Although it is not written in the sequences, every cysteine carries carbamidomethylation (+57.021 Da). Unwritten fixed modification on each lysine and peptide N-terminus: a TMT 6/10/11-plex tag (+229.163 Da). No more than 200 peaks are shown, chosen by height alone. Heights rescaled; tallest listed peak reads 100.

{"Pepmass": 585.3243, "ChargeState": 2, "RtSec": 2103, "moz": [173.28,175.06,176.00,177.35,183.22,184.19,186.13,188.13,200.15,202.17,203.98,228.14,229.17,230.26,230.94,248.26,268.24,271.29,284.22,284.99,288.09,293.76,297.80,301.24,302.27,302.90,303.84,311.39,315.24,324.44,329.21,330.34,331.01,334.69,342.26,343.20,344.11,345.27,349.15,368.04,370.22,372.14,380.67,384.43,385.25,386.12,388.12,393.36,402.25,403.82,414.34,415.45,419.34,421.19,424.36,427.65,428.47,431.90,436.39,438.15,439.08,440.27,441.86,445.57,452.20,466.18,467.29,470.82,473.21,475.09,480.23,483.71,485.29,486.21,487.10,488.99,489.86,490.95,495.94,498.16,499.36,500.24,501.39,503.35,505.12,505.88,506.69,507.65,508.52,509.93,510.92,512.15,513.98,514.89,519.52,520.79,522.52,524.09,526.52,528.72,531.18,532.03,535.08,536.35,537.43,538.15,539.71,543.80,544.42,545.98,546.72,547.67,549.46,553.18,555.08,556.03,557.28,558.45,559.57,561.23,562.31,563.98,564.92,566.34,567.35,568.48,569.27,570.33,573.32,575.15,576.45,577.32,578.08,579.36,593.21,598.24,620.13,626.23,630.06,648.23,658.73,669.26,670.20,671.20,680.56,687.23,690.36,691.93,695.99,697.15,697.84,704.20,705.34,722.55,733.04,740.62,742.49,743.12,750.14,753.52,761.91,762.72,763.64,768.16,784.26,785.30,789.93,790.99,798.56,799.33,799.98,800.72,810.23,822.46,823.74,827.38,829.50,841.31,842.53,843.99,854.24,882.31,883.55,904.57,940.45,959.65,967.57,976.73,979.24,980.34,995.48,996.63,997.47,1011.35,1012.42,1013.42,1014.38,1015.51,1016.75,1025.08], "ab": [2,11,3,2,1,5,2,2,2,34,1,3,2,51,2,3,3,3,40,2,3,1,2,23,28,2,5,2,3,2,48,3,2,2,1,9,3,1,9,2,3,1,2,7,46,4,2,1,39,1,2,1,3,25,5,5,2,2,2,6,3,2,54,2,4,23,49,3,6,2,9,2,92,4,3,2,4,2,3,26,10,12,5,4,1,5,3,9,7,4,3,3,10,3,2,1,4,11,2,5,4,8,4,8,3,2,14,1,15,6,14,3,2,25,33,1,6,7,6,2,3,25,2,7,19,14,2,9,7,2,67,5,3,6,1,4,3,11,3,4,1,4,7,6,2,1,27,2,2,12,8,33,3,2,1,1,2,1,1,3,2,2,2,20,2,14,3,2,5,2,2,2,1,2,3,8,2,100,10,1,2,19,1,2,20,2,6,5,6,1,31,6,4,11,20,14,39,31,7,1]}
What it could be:
1) VHCAANLR	0.99
Modified residues: only the fixed ones
Molecular formula: C46[13C]4H85N16[15N]O13S
Theoretical neutral mass: 1168.6338 Da
Error: +0.2 ppm
Matched intensity: 31%
Backbone bonds with an ion: 7 of 7
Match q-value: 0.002
Protein's organism: Paratrimastix pyriformis
Measured neutral mass: 1168.634 Da
Termini: one end was not made by the enzyme
Fragment assignments: 841.31: y7; 576.45: prec-H2O++; 441.86: b6++; 329.21: b1; 402.25: y3; 704.20: y6; 995.48: b7; 421.19: y7++; 301.24: a1; 466.18: b2; 768.16: b5; 882.31: b6; 544.42: y5; 697.15: b4; 626.23: b3; 175.06: y1; 438.15: a2; 473.21: y4; 996.63: b7 isotope; 598.24: a3; 288.09: y2; 705.34: y6 isotope

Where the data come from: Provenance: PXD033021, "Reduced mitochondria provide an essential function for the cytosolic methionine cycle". The sample under study is from Paratrimastix pyriformis. Experimental condition: material: cells; tmt channels: differential centrifugation subcellular fractions (LOPIT). enzyme=trypsin. Data were collected with CID fragmentation on Orbitrap Fusion. The fragment scans are low resolution (about ±0.5 m/z).